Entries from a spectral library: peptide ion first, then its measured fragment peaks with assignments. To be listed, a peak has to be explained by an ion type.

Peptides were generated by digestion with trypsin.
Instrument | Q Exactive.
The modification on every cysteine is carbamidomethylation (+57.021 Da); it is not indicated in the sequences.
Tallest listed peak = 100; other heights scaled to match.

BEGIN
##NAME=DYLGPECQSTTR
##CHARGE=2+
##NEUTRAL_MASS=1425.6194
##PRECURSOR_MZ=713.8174
251.102: 100 a2; 1035.453: 71 y9; 279.097: 69 b2; 978.429: 50 y8; 175.119: 22 y1;
752.334: 20 y6; 136.076: 12 immonium Y; 127.087: 10 GP-CO internal; 155.081: 10 GP internal; 1148.539: 9 y10;
199.108: 9 PE-CO internal; 489.719: 8 y8(2+); 464.247: 8 y4; 881.376: 7 y7; 227.102: 7 PE internal;
377.212: 7 y3; 101.071: 6 immonium Q
END
Chance of being right: 0.99

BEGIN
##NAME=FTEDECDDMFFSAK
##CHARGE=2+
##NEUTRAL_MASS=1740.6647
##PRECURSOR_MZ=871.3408
120.081: 100 immonium F; 231.113: 28 b2-H2O; 221.129: 28 a2; 129.102: 18 y1-H2O; 249.123: 17 b2;
305.182: 17 y3; 452.250: 16 y4; 147.113: 15 y1; 599.318: 11 y5; 1120.443: 11 y9;
203.103: 9 TE-CO internal; 218.150: 9 y2; 730.359: 8 y6; 1364.512: 7 y11; 130.086: 7 y1-NH3;
360.155: 7 b3-H2O; 346.125: 7 TED internal; 245.077: 6 ED internal; 1249.483: 6 y10; 391.091: 5 CDD internal;
845.384: 5 y7; 231.098: 4 TE internal; 213.087: 4 TE-H2O internal; 1493.554: 3 y12; 960.412: 3 y8;
493.193: 3 b4; 227.067: 3 ED-H2O internal; 328.114: 3 TED-H2O internal; 133.043: 3 immonium C(cam); 475.183: 2 b4-H2O;
290.081: 2 EC internal; 200.139: 2 y2-H2O
END
Chance of being right: 0.99

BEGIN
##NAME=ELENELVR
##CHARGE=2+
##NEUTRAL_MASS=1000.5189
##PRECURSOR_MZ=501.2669
215.139: 100 a2; 102.055: 85 a1; 86.097: 78 immonium L/I; 175.119: 75 y1; 630.357: 66 y5;
759.400: 55 y6; 274.187: 52 y2; 387.271: 39 y3; 84.045: 37 immonium E-H2O; 225.123: 31 b2-H2O;
516.314: 29 y4; 243.134: 17 b2; 741.389: 15 y6-H2O; 244.093: 14 EN internal; 226.082: 13 EN-H2O internal;
613.330: 12 y5-NH3; 742.369: 11 y6-NH3; 597.252: 11 b5-H2O; 498.304: 11 y4-H2O; 355.125: 7 ENE-H2O internal;
354.166: 6 b3-H2O; 468.209: 6 b4-H2O; 257.161: 5 y2-NH3; 158.092: 5 y1-NH3; 72.082: 5 immonium V;
87.056: 5 immonium N; 357.177: 5 LEN internal; 373.136: 4 ENE internal; 370.245: 3 y3-NH3; 112.087: 2 immonium R-NH3;
872.483: 2 y7; 213.160: 2 LV internal
END
Chance of being right: 0.99

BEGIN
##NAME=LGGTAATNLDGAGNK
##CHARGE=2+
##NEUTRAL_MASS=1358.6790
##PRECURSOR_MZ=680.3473
889.437: 100 y9; 446.236: 83 y5; 960.473: 72 y10; 171.113: 55 b2; 1031.513: 53 y11;
129.102: 52 y1-H2O; 228.134: 51 b3; 318.177: 49 y3; 287.135: 41 ATN internal; 561.262: 37 y6;
269.124: 34 ATN-H2O internal; 788.389: 31 y8; 216.098: 30 TN internal; 147.113: 30 y1; 674.344: 15 y7;
1246.596: 14 y14; 198.087: 13 TN-H2O internal; 311.171: 13 b4-H2O; 143.118: 12 a2; 382.207: 12 b5-H2O;
173.092: 11 TA internal; 1189.578: 9 y13; 130.086: 9 y1-NH3; 261.155: 8 y2
END
Chance of being right: 0.99

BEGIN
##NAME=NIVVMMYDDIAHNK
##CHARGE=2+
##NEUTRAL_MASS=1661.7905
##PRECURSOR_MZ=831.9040
200.139: 100 a2; 228.134: 77 b2; 327.202: 48 b3; 1237.533: 18 y10; 1336.603: 15 y11;
398.215: 15 y3; 136.076: 15 immonium Y; 261.156: 12 y2; 1106.491: 11 y9; 469.252: 11 y4;
426.270: 9 b4; 975.451: 9 y8; 147.113: 9 y1; 129.102: 8 y1-H2O; 1436.674: 4 y12+i;
252.109: 4 HN internal; 171.149: 3 VV-CO internal; 199.144: 3 VV internal; 1435.672: 3 y12; 130.086: 3 y1-NH3;
697.362: 3 y6; 582.335: 3 y5; 312.229: 2 IVV internal
END
Chance of being right: 0.99